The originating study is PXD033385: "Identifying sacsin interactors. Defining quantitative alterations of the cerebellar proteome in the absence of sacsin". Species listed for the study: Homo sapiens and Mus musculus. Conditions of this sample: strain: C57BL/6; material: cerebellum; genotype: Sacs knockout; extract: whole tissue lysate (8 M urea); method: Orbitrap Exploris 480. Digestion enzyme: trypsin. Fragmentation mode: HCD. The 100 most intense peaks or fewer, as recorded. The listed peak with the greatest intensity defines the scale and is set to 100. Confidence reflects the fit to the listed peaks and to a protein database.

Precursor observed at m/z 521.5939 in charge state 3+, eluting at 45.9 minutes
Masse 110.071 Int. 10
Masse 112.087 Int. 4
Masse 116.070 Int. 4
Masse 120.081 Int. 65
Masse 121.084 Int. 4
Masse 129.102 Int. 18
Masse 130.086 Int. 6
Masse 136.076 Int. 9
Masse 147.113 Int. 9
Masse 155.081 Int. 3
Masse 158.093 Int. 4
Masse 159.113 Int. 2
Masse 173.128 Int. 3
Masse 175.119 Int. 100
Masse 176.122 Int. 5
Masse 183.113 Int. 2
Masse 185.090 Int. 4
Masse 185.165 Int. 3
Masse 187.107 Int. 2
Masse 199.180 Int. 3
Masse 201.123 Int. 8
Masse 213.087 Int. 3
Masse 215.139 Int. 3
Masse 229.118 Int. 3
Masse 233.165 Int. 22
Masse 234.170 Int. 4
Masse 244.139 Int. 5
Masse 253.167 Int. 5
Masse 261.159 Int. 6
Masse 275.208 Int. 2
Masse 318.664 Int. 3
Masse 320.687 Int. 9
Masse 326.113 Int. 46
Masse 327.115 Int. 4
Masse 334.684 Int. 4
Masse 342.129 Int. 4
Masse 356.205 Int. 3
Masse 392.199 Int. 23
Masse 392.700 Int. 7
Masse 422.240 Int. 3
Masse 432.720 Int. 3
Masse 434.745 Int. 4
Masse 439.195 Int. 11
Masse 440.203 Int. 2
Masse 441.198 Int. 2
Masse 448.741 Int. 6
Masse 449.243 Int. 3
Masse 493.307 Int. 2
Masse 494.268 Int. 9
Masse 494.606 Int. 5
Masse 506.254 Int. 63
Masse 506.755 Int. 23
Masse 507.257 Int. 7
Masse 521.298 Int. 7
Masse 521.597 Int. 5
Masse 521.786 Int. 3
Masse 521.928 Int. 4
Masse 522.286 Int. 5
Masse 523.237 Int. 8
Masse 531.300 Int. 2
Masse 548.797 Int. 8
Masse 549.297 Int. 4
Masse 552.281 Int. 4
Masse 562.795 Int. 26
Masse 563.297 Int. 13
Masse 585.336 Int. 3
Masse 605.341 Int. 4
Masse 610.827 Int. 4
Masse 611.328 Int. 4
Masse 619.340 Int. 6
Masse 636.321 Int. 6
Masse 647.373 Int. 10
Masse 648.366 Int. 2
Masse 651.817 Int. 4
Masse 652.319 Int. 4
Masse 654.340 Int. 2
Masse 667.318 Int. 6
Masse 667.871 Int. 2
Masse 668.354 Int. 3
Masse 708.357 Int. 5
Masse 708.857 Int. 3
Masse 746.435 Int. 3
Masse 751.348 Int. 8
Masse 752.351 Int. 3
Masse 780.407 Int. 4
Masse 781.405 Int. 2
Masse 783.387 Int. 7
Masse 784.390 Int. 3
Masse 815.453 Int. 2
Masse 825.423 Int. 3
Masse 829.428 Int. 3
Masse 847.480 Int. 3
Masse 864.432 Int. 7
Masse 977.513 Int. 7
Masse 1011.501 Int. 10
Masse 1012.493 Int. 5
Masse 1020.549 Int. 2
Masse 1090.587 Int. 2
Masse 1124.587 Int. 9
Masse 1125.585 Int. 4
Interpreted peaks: y1 +R = 175.119, y2 +C(+47.98) = 326.113, y3 +I = 439.195, y4 +L = 552.281, y5 +D = 667.318, y10++ = 651.817, y11++ +L = 708.357, b2 +FL = 261.159, b4 +NR = 531.300, b5 +H = 668.354, b5++ = 334.684, b6 +D = 783.387, b6++ = 392.199, b7++ +L = 448.741, b8 +D = 1011.501, b8++ = 506.254, b9 +L = 1124.587, b9++ = 562.795, b10++ +I = 619.340, y1-NH3 = 158.093, b10-NH3++ = 610.827, a2 = 233.165, prec+++ = 521.597, internal-DL-CO = 201.123, internal-DL = 229.118, internal-LNRH = 521.298, internal-NRHD = 523.237, immonium H = 110.071, immonium R-NH3 = 112.087, immonium F = 120.081, immonium F iso1 = 121.084, y1 iso1 = 176.122, a2 iso1 = 234.170, y2 iso1 = 327.115, b6++ iso1 = 392.700, y3 iso1 = 440.203, b7++ iso1 = 449.243, b8++ iso1 = 506.755, b8++ iso2 = 507.257, prec+++ iso1 = 521.928, b9++ iso1 = 563.297, b10-NH3++ iso1 = 611.328, y10++ iso1 = 652.319, y11++ iso1 = 708.857, b6 iso1 = 784.390, b9 iso1 = 1125.585
Ranking:
#1 FLNRHDLDLIC(+47.98)R [strong]
Mods: trioxidation on C11
Chemical formula: C66H107N21O21S
Calculated mass: 1561.7671 Da
Intensity explained: 71%
Bond coverage: 10 of 11